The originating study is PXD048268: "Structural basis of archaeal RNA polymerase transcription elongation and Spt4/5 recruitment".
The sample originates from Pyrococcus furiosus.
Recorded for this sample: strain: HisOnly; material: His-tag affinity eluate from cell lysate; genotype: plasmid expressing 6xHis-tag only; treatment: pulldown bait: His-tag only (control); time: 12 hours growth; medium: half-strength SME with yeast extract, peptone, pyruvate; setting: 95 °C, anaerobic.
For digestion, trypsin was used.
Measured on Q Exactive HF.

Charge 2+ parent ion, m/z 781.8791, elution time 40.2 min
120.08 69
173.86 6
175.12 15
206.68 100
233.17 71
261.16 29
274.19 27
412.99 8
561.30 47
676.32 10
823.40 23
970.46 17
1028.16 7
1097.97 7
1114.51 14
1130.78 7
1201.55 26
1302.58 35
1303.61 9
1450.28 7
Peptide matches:
1. IFTSGSFFDSAEVR (0.99)
Modified residues: none
Chemical formula: C71H103N17O23
Monoisotopic mass: 1561.7413 Da
Share of listed intensity explained: 72%
Bond coverage: 9 of 13
Taxon: Pyrococcus furiosus
Residues the ladder does not order: I1-F2, G5-S6, S10-E12
Annotated peaks:
120.08,immonium F
175.12,y1
233.17,a2
261.16,b2
274.19,y2
561.30,y5
676.32,y6
823.40,y7
970.46,y8
1114.51,y10
1201.55,y11
1302.58,y12